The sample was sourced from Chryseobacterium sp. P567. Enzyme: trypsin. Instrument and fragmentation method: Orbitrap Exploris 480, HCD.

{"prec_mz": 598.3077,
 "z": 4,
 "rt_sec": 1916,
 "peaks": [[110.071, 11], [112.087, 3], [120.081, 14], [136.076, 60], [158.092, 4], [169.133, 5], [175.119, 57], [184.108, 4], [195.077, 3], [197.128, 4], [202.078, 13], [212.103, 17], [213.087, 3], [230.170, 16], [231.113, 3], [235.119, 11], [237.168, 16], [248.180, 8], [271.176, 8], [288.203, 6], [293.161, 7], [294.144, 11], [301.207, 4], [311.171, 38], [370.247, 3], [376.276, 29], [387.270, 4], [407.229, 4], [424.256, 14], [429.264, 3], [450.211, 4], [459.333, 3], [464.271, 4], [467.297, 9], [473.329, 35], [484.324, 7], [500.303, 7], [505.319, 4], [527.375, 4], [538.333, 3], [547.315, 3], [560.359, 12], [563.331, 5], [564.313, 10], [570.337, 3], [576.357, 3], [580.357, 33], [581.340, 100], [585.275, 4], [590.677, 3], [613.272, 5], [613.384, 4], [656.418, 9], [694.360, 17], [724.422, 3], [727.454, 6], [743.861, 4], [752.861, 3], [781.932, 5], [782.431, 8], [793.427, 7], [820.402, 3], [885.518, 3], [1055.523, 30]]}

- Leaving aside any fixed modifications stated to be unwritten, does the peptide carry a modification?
  Yes. To report: a TMT 6/10/11-plex tag on the N-terminus and a TMT 6/10/11-plex tag on K16.

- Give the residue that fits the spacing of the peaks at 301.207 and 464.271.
  The two peaks differ by 163.064; this matches tyrosine (Y), residue mass 163.063.

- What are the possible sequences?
  1) (+229.16)-AYTEVFDPHTNYYSPK(+229.16) - almost certain

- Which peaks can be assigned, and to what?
  * 110.071 = imm H
* 120.081 = imm F
* 136.076 = imm Y
* 230.170 = tag ion
* 237.168 = y2++
* 301.207 = b1
* 376.276 = y1
* 450.211 = internal PHTN
* 464.271 = b2
* 473.329 = y2
* 560.359 = y3
* 613.272 = internal PHTNY
* 694.360 = b4
* 743.861 = b11-H2O++
* 752.861 = b11++
* 793.427 = b5
* 1055.523 = b7